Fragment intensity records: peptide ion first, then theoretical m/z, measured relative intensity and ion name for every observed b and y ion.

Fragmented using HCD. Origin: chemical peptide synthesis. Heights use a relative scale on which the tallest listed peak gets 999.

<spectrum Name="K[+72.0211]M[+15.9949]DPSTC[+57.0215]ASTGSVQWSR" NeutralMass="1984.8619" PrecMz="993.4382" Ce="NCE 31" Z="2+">
<mzs>175.119 262.151 348.159 448.230 463.186 533.713 576.289 647.271 675.357 705.797 748.318 762.389 819.411 862.866 920.458 1007.490 1078.528</mzs>
<intensities>999 104 353 162 410 9 175 20 62 21 29 13 173 12 154 230 129</intensities>
<annotation>"y1" "y2" "b2" "y3" "b3" "b9^2" "y4" "b5" "y5" "b13^2" "b6" "y6" "y7" "b15^2" "y8" "y9" "y10"</annotation>
</spectrum>

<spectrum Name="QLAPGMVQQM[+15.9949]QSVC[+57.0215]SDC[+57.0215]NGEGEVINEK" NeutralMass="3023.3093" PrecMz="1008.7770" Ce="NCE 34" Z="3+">
<mzs>147.113 242.150 276.155 313.187 390.198 503.282 602.351 697.370 788.415 974.479</mzs>
<intensities>474 480 232 720 999 518 421 337 378 493</intensities>
<annotation>"y1" "b2" "y2" "b3" "y3" "y4" "y5" "b7" "y7" "y9"</annotation>
</spectrum>

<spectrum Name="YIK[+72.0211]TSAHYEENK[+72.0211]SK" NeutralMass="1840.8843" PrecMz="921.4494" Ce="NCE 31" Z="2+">
<mzs>147.113 234.145 277.155 434.261 437.227 477.271 485.230 548.304 553.759 583.280 632.794 677.346 683.318 736.388 783.376 806.389 839.918 969.452 1036.510 1106.511 1165.552 1177.548 1264.580 1294.595 1365.628 1408.638 1565.744 1608.754 1695.786</mzs>
<intensities>338 757 228 146 217 986 37 426 312 37 27 400 309 29 457 229 58 999 101 880 50 123 365 132 622 223 734 66 41</intensities>
<annotation>"y1" "y2" "b2" "y3" "b7^2" "b3" "y7^2" "y4" "y8^2" "b9^2" "y10^2" "y5" "y11^2" "b6" "y12^2" "y6" "y13^2" "y7" "b8" "y8" "b9" "y9" "y10" "b10" "y11" "b11" "y12" "b12" "b13"</annotation>
</spectrum>

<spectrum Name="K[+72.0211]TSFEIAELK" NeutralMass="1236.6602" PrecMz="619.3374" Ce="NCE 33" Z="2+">
<mzs>147.113 260.197 302.171 389.203 389.239 425.239 460.277 573.361 665.314 702.403 849.472 936.504 978.478 1037.551</mzs>
<intensities>240 265 278 120 176 20 307 167 30 162 204 999 20 502</intensities>
<annotation>"y1" "y2" "b2" "b3" "y3" "y7^2" "y4" "y5" "b5" "y6" "y7" "y8" "b8" "y9"</annotation>
</spectrum>

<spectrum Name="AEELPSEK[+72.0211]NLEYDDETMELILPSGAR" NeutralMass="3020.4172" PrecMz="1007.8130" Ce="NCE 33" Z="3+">
<mzs>175.119 195.608 201.087 330.130 487.262 600.346 713.430 826.515 955.557 1086.598 1183.584</mzs>
<intensities>273 74 327 318 999 526 357 187 175 135 114</intensities>
<annotation>"y1" "y4^2" "b2" "b3" "y5" "y6" "y7" "y8" "y9" "y10" "b10"</annotation>
</spectrum>

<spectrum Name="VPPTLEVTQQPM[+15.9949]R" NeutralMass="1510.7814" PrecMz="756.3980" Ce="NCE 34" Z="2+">
<mzs>175.119 197.128 294.181 395.229 419.207 508.313 547.266 637.356 658.337 706.864 736.424 776.372 875.440 1004.483 1117.567 1218.615 1315.667</mzs>
<intensities>115 278 42 26 71 35 38 89 92 999 25 126 119 162 86 96 533</intensities>
<annotation>"y1" "b2" "b3" "b4" "y3" "b5" "y4" "b6" "y11^2" "y12^2" "b7" "y6" "y7" "y8" "y9" "y10" "y11"</annotation>
</spectrum>

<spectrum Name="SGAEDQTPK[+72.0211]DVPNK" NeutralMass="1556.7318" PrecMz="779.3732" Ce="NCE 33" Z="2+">
<mzs>145.061 147.113 216.098 261.156 345.140 358.208 435.240 457.277 572.304 869.473 970.520 1098.579 1213.606</mzs>
<intensities>237 424 317 211 229 999 108 274 146 826 265 123 193</intensities>
<annotation>"b2" "y1" "b3" "y2" "b4" "y3" "y7^2" "y4" "y5" "y7" "y8" "y9" "y10"</annotation>
</spectrum>